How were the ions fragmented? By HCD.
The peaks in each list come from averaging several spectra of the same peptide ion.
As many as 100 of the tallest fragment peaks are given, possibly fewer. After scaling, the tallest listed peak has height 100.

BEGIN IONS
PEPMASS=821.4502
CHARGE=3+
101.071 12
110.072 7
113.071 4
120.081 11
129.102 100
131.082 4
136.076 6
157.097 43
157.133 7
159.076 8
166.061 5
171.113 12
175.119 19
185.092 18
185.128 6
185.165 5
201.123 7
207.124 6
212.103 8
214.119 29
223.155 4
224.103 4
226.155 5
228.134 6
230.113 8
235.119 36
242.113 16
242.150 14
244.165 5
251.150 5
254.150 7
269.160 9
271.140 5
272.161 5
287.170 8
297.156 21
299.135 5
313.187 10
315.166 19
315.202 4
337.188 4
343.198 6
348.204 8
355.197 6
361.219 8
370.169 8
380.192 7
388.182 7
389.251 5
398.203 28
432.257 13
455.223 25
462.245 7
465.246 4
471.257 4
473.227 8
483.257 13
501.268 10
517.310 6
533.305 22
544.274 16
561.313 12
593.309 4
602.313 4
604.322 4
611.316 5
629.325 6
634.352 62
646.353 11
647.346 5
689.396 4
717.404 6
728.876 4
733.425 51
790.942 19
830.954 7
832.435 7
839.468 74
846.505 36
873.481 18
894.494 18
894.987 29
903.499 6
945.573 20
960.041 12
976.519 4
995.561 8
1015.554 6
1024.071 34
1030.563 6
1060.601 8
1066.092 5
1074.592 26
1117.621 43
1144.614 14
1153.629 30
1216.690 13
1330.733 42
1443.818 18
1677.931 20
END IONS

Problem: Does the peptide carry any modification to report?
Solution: Yes. Modification(s): carbamylation on the N-terminus.

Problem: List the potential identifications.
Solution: {"(carb)-IGTTGAIQPHINVGDVLVTTASVR": "99%"}

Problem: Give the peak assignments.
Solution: Q immonium (101.07) | H immonium (110.07) | a1 (129.10) | int. GT-CO (131.08) | b1 (157.10) | int. AI-CO (157.13) | int. GT (159.08) | y1 (175.12) | int. AI (185.13) | int. VT (201.12) | int. PH-CO (207.12) | int. TGA-H2O (212.10) | b2 (214.12) | int. HI-CO (223.16) | int. IN (228.13) | int. TGA (230.11) | int. PH (235.12) | int. IQ (242.15) | int. HI (251.15) | int. NVG (271.14) | a3 (287.17) | b3-H2O (297.16) | int. AIQ (313.19) | b3 (315.17) | int. TGAI (343.20) | int. PHI (348.20) | y3 (361.22) | b4-H2O (398.20) | y4 (432.26) | b5-H2O (455.22) | int. PHIN (462.25) | y5 (533.31) | b6 (544.27) | int. PHINV (561.31) | y6 (634.35) | y7 (733.43) | y15++ (790.94) | y16-NH3++ (830.95) | y16++ (839.47) | y8 (846.51) | y17-H2O++ (894.49) | y17-NH3++ (894.99) | y17++ (903.50) | y9 (945.57) | y18++ (960.04) | y19++ (995.56) | y20-NH3++ (1015.55) | y20++ (1024.07) | y10 (1060.60) | y21++ (1074.59) | y11 (1117.62) | b23++ (1144.61) | y23++ (1153.63) | y12 (1216.69) | y13 (1330.73) | y14 (1443.82) | y16 (1677.93)

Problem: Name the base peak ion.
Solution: Assignment for m/z 129.102: a1, i.e. the first residue (I), charge 1+, minus CO.

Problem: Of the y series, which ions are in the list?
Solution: y1, y3, y4, y5, y6, y7, y8, y9, y10, y11, y12, y13, y14, y15, y16, y17, y18, y19, y20, y21 and y23.

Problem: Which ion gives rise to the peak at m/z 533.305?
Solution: The ion y5 gives the peak at m/z 533.305; it corresponds to the last 5 residues (TASVR), charge 1+.